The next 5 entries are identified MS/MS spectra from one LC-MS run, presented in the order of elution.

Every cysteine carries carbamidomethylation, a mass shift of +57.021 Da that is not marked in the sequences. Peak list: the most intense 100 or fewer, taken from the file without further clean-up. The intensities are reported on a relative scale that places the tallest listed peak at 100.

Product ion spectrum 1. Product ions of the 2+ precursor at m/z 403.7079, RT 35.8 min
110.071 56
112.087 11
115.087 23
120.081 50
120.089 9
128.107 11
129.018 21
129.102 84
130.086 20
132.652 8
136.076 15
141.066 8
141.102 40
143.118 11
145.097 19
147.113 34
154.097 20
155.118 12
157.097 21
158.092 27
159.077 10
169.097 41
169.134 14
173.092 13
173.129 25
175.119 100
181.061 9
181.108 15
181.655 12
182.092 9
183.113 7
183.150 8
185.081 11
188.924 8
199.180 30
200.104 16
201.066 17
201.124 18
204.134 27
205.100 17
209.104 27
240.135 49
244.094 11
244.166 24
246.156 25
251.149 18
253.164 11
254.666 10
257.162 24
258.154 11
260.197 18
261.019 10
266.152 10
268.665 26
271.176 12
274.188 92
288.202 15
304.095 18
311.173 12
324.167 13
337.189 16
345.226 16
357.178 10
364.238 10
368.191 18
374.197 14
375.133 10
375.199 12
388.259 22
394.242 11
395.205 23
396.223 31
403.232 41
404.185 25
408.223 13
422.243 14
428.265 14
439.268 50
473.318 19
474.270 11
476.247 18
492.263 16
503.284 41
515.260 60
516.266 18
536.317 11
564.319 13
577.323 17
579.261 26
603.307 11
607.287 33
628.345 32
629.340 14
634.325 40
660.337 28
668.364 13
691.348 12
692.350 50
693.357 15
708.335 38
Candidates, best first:
* ATMDGALK, good
Observed mass: 805.401 Da
Matched peaks:
129.102: y1-H2O
503.284: y5
634.325: y6
147.113: y1
388.259: y4
130.086: y1-NH3
145.097: a2
260.197: y2
368.191: y7++
173.092: b2

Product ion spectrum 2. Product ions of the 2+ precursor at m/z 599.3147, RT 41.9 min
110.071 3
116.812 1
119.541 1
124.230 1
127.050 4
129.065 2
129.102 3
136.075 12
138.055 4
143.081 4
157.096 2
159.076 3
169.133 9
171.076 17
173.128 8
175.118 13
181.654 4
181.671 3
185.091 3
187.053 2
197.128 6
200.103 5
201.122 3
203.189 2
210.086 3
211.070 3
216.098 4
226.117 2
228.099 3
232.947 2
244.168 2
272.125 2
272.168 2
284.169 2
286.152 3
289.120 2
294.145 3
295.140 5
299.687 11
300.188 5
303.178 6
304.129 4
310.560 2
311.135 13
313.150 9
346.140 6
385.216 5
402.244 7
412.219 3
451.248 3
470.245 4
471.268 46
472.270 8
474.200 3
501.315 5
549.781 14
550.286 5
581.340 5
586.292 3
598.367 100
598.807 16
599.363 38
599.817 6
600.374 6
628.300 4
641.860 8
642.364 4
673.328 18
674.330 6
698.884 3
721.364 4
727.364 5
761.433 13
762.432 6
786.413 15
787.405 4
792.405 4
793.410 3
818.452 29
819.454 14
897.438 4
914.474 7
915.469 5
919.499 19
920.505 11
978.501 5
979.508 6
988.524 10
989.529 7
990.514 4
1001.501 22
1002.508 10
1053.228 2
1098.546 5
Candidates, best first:
* VPSQISDPAQR, firm
Observed mass: 1196.615 Da
Matched peaks:
471.268: y4
1001.501: y9
673.328: y6
786.413: y7
549.781: y10++
175.118: y1
1002.508: y9 iso1
169.133: a2
313.150: int PSQ
472.270: y4 iso1
914.474: y8
303.178: y2
674.330: y6 iso1
197.128: b2
1098.546: y10
727.364: b7
550.286: y10++ iso1
295.140: int PSQ-H2O
915.469: y8 iso1
897.438: y8-NH3
586.292: y5
412.219: b4
286.152: y2-NH3

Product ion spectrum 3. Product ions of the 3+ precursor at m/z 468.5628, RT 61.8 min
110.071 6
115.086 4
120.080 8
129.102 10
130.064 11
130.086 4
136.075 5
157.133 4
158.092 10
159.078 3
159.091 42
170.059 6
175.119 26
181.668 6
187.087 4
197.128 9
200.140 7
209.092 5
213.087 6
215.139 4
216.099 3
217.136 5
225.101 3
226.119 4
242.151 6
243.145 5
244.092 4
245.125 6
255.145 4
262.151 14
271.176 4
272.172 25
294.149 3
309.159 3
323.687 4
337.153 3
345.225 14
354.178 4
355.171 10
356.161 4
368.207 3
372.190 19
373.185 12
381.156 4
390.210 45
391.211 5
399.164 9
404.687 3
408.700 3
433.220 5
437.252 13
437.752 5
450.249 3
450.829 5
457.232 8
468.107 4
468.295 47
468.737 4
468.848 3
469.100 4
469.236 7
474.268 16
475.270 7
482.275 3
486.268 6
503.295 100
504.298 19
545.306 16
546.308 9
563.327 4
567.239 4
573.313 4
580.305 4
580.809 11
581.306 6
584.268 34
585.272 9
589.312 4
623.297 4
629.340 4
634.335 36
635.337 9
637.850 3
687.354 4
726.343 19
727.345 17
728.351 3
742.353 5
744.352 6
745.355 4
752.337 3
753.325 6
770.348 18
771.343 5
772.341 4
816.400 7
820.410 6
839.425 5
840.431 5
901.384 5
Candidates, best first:
* KNEPDWMLQSR, firm
Observed mass: 1402.667 Da
Matched peaks:
503.295: y4
390.210: y3
159.091: imm W
634.335: y5
584.268: b5
175.119: y1
372.190: b3
504.298: y4 iso1
770.348: b6
262.151: y2
373.185: y3-NH3
158.092: y1-NH3
585.272: b5 iso1
399.164: int PDW
635.337: y5 iso1
486.268: y4-NH3
213.087: int PD
245.125: y2-NH3
753.325: b6-NH3
242.151: int LQ
820.410: y6
742.353: a6
391.211: y3 iso1
901.384: b7
243.145: b2
354.178: b3-H2O
244.092: int NE
226.119: b2-NH3
567.239: b5-NH3
309.159: y5-NH3++
216.099: int QS
752.337: b6-H2O

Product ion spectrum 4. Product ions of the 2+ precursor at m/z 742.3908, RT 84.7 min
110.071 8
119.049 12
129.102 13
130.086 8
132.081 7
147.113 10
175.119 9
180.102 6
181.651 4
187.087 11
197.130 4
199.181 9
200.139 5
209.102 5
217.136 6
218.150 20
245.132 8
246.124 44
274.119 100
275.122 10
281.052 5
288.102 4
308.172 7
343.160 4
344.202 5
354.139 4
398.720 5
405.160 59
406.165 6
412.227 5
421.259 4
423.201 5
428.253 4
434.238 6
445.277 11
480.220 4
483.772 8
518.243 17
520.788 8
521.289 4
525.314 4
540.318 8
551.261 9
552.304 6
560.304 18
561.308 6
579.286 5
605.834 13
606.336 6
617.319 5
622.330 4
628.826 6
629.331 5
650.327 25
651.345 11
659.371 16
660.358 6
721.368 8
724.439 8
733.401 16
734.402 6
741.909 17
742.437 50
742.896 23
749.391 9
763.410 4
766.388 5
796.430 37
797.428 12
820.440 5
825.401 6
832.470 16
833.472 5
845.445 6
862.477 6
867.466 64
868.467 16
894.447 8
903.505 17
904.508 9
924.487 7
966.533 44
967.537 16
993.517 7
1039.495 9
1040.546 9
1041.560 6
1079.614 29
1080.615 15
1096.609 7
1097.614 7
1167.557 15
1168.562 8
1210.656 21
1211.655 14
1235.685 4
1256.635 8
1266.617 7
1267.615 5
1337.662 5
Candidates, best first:
* SWMLVAHVDQVAK, firm
Observed mass: 1482.767 Da
Matched peaks:
274.119: b2
867.466: y8
405.160: b3
966.533: y9
246.124: a2
796.430: y7
1079.614: y10
1210.656: y11
218.150: y2
560.304: y5
518.243: b4
659.371: y6
868.467: y8 iso1
967.537: y9 iso1
1167.557: b10
1080.615: y10 iso1
1211.655: y11 iso1
129.102: y1-H2O
605.834: y11++
797.428: y7 iso1
445.277: y4
147.113: y1
275.122: b2 iso1
1039.495: b9
540.318: y10++
483.772: y9++
130.086: y1-NH3
1168.562: b10 iso1
245.132: int ML
110.071: imm H
1266.617: b11
308.172: int VAH
924.487: b8
606.336: y11++ iso1
406.165: b3 iso1
561.308: y5 iso1
217.136: int ML-CO
434.238: y8++
825.401: b7
200.139: y2-H2O
209.102: int AH
1337.662: b12
344.202: int MLV
617.319: b5
398.720: y7++
423.201: int AHVD
1267.615: b11 iso1
421.259: int LVAH
343.160: int VDQ
428.253: y4-NH3
480.220: int HVDQ
Probably co-isolated: LISEHAVATALAMR [z=2] - y1 175.119, b6 651.345, y7 733.401, y8 832.470, y9 903.505, y12 1256.635

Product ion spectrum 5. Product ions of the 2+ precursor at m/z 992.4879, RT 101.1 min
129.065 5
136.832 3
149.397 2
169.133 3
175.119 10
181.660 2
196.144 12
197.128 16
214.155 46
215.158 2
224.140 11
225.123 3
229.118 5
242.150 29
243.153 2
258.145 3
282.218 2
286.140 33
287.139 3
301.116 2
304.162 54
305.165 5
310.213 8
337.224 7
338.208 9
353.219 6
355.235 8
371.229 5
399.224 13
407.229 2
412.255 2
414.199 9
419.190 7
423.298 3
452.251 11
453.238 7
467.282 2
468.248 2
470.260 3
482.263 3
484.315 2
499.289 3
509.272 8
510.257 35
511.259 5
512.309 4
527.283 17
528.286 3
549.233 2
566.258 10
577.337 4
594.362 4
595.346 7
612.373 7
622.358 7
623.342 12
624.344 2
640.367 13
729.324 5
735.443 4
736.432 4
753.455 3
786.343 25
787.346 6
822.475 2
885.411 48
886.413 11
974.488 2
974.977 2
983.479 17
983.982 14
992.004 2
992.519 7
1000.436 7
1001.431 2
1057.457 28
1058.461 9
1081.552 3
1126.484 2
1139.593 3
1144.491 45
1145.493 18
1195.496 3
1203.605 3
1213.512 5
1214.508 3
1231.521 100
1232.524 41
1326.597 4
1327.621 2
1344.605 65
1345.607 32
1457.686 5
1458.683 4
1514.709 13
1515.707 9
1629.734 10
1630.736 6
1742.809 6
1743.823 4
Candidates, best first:
* QIIDGLLSSGDVGYFDER, firm
Observed mass: 1982.961 Da
Matched peaks:
1231.521: y11
1344.605: y12
304.162: y2
885.411: y7
214.155: a2
1144.491: y10
1232.524: y11 iso1
510.257: b5-NH3
286.140: int IDG
1345.607: y12 iso1
242.150: b2
1057.457: y9
786.343: y6
1145.493: y10 iso1
983.479: parent-H2O++
527.283: b5
983.982: parent-H2O++ iso1
1514.709: y14
640.367: b6
399.224: int IIDG
623.342: b6-NH3
224.140: b2-H2O
452.251: b4-H2O
886.413: y7 iso1
1629.734: y15
175.119: y1
566.258: y4
338.208: b3-NH3
1058.461: y9 iso1
1515.707: y14 iso1
509.272: b5-H2O
355.235: b3
612.373: a6
337.224: b3-H2O
453.238: b4-NH3
419.190: y3
1000.436: y8
622.358: b6-H2O
1630.736: y15 iso1
787.346: y6 iso1
1742.809: y16
371.229: int GLLS
729.324: y5
229.118: int ID
305.165: y2 iso1
1213.512: y11-H2O
1457.686: y13
511.259: b5-NH3 iso1
735.443: b7-H2O
1743.823: y16 iso1
1458.683: y13 iso1
1326.597: y12-H2O
225.123: b2-NH3
499.289: a5
470.260: b4
753.455: b7
1214.508: y11-H2O iso1
1081.552: b11-H2O
528.286: b5 iso1
1001.431: y8 iso1
215.158: a2 iso1
1126.484: y10-H2O
822.475: b8-H2O
243.153: b2 iso1
549.233: y4-NH3
624.344: b6-NH3 iso1

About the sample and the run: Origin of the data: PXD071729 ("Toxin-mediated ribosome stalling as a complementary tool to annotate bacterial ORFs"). The biological material was derived from Mycobacterium tuberculosis H37Rv. Digested with trypsin. The instrument was Orbitrap Eclipse.